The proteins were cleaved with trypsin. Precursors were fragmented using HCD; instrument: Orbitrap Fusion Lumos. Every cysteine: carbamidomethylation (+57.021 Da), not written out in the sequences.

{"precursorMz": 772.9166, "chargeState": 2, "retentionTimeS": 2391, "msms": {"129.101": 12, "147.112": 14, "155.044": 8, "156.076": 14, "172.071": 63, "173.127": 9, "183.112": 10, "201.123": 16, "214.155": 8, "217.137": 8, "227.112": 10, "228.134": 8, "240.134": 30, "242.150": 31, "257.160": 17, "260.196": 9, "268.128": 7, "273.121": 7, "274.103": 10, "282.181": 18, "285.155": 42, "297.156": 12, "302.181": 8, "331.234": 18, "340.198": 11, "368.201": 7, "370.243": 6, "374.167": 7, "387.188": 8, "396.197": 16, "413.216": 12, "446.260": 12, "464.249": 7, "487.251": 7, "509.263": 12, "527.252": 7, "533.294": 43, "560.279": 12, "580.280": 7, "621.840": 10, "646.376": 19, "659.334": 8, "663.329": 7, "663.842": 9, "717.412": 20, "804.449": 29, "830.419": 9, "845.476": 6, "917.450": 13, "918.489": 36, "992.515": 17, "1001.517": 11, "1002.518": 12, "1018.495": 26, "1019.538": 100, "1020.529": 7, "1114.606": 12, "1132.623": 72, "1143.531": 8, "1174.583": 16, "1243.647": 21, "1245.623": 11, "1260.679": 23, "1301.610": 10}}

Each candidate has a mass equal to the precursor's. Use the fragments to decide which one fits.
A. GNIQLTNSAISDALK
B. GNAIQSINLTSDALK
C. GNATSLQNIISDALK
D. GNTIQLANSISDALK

Answer A: GNIQLTNSAISDALK. b and y ions that find a matching peak: 15 for A, 6 for B, 7 for C and 9 for D.

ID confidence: 0.99
Fragment annotation:
147.112 → y1
260.196 → y2
331.234 → y3
446.260 → y4
533.294 → y5
646.376 → y6
717.412 → y7
804.449 → y8
918.489 → y9
1019.538 → y10
1132.623 → y11
1260.679 → y12
172.071 → b2
285.155 → b3
413.216 → b4
129.101 → y1-H2O
1001.517 → y10-H2O
1002.518 → y10-NH3
1114.606 → y11-H2O
1243.647 → y12-NH3
621.840 → y12-H2O(2+)
155.044 → b2-NH3
268.128 → b3-NH3
257.160 → a3
173.127 → int(IS-CO)
183.112 → int(IS-H2O)
201.123 → int(IS)
214.155 → int(IQ-CO)
228.134 → int(NI)
242.150 → int(IQ)
273.121 → int(NSA)
274.103 → int(SDA)
374.167 → int(TNSA)
387.188 → int(AISD)